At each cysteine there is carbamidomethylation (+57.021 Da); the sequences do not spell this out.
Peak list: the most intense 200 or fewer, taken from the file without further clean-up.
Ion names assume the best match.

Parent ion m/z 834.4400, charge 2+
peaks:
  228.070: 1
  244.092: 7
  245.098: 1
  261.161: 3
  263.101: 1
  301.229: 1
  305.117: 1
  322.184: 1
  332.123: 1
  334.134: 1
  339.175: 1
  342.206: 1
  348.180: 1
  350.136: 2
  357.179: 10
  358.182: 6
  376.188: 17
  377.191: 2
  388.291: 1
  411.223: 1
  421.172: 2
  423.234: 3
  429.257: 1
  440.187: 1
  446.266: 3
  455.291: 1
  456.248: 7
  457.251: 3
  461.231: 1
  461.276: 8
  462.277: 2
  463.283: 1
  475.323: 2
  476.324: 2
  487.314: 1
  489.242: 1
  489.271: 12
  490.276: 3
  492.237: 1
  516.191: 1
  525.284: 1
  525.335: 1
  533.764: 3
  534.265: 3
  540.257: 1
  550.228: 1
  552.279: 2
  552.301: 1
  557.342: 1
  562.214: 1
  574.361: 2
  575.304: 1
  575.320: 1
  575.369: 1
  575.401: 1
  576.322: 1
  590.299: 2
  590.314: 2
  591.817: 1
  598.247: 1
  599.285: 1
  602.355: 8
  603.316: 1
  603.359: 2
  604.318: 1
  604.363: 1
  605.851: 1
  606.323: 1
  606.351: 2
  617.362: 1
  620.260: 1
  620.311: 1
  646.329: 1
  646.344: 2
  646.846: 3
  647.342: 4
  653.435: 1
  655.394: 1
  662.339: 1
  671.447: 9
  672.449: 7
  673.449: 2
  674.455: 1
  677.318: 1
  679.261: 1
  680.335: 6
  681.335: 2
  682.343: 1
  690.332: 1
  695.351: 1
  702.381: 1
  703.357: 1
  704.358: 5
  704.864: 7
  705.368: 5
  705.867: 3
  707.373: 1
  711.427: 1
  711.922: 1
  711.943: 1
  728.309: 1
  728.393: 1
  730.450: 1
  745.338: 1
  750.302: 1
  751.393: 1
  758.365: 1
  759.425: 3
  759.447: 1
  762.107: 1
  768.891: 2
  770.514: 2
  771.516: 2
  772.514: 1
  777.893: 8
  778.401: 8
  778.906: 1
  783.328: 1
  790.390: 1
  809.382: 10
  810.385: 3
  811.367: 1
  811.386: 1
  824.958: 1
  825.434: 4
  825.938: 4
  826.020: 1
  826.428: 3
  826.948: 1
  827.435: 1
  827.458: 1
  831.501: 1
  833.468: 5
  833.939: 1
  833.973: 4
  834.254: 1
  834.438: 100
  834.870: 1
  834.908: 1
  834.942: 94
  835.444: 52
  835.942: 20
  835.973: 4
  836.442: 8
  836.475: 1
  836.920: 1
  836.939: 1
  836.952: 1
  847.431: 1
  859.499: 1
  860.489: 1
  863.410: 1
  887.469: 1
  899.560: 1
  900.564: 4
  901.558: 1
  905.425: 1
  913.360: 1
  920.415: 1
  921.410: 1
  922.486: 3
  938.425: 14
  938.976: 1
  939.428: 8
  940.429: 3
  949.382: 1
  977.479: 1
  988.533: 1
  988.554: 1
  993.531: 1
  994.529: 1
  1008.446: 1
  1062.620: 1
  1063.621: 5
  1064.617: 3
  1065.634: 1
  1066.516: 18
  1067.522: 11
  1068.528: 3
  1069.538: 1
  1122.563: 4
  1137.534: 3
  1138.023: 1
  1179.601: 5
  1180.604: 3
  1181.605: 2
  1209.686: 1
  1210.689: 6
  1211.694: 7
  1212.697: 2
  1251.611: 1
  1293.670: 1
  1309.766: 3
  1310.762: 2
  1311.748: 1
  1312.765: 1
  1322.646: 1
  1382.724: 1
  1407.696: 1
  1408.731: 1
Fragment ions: nothing assigned
Top candidate: unidentified

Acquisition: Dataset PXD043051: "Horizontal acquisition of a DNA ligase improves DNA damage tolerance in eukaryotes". Sample origin: Adineta vaga. The sample: material: whole animal soluble protein extract. Digestion of the proteins employed trypsin. Instrument used: timsTOF Pro.